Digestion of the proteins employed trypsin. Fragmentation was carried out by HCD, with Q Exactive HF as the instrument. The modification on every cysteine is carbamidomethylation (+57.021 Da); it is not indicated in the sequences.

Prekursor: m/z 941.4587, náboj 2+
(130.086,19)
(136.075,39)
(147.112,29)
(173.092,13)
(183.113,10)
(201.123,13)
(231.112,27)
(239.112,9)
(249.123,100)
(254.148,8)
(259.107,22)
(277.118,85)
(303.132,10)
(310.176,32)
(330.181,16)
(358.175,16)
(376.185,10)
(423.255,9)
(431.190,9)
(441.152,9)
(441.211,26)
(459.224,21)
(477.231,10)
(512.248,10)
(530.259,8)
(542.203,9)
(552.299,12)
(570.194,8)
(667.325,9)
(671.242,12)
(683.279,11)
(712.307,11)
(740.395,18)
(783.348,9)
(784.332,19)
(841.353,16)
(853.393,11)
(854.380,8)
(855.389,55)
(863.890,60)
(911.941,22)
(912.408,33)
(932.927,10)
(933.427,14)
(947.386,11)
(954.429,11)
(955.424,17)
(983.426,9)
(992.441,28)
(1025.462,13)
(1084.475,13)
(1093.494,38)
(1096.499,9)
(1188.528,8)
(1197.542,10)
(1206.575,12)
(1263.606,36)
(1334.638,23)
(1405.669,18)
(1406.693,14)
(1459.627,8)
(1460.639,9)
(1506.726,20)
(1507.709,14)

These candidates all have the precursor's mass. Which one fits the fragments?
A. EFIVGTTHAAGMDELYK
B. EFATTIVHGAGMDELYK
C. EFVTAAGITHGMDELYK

Candidate C.

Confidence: 99%
Fragment assignments: y1-NH3 (130.086), imm. Y (136.075), y1 (147.112), internal-TA (173.092), internal-VT-H2O (183.113), internal-VT (201.123), internal-TH (239.112), a2 (249.123), b2-H2O (259.107), b2 (277.118), y2 (310.176), b3-H2O (358.175), b3 (376.185), y3 (423.255), internal-HGMD (441.152), b4-H2O (459.224), b4 (477.231), b5-H2O (530.259), y4 (552.299), y5 (667.325), y7 (855.389), precursor-NH3++ (932.927), precursor-NH3++ 13C (933.427), y8 (992.441), y9 (1093.494), y10 (1206.575), y11 (1263.606), y12 (1334.638), y13 (1405.669), b14 (1459.627), b14 13C (1460.639), y14 (1506.726)